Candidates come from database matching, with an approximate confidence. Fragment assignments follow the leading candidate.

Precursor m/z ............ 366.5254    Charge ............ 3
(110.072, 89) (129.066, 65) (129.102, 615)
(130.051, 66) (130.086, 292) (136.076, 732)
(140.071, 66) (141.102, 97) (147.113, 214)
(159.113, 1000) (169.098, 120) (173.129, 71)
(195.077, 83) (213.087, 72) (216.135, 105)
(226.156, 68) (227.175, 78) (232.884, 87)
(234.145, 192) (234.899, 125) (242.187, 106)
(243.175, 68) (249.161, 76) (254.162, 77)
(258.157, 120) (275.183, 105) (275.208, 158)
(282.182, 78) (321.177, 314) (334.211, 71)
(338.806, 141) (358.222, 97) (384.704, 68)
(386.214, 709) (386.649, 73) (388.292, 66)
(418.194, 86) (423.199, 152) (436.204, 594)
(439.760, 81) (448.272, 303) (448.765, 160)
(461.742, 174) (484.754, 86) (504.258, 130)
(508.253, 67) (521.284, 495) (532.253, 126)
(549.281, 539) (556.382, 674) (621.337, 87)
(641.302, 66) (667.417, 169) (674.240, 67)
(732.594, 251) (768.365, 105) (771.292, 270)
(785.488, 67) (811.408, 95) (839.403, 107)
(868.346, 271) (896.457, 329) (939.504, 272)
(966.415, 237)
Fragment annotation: 147.113 y1 | 234.145 y2 | 321.177 y3 | 436.204 y4 | 258.157 b2 | 386.214 b3 | 549.281 b4 | 129.102 y1-18 | 130.086 y1-17 | 216.135 y2-18 | 418.194 y4-18 | 532.253 b4-17 | 358.222 a3 | 521.284 a4 | 136.076 imm(Y)
Hits:
1. RTQYIDSSK 99%
Mods: none
Formula: C46H76N14O17
Monoisotopic mass: 1096.5513 Da
Intensity explained: 41%
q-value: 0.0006
Protein: Sodium channel protein type 7 subunit alpha (SCN7A, Q01118)
Species: Homo sapiens
Observed mass: 1096.554 Da

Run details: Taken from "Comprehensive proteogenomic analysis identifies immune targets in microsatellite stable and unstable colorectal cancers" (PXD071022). Species of origin: Homo sapiens. Recorded for this sample: material: primary tumor tissue (colon); clinical group: gastrointestinal stromal tumor; extract: HLA class I peptides (W6/32 immunoprecipitation). Peptides analyzed as is, no protease digest. The experiment used Orbitrap Ascend as its mass spectrometer.